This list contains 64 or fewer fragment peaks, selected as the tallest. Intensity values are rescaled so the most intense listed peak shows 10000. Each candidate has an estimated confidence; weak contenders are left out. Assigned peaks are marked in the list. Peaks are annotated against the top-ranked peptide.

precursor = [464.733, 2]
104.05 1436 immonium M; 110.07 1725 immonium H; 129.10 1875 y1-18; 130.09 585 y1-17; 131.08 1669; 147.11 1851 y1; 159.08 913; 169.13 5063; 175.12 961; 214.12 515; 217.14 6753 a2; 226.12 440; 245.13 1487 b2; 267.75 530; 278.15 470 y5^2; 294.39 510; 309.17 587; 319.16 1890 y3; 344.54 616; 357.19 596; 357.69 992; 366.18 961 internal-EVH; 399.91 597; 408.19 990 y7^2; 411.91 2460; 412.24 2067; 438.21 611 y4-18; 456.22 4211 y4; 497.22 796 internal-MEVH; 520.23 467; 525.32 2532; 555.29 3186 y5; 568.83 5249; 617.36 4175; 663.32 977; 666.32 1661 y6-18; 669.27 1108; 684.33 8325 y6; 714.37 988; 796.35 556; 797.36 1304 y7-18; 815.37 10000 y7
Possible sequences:
1) IMEVHGDK: 99%
PTMs: none
Chemical formula: C39H65N11O13S
Cleavages seen: 6 of 7
Order not fixed by the main ion series: G6-D7

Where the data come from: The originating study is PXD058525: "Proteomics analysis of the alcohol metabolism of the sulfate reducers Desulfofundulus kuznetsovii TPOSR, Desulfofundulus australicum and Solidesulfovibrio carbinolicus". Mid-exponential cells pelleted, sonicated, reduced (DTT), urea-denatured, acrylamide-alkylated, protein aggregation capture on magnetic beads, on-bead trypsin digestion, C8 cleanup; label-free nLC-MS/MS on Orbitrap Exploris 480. The sample: material: cells; genotype: wild type; treatment: electron donor: methanol; dose: 20 mM; medium: sulfate basal medium with cobalt and vitamin B12; time: mid-exponential phase. Protein cleavage by trypsin. Instrument: Orbitrap Exploris 480; fragmentation: HCD.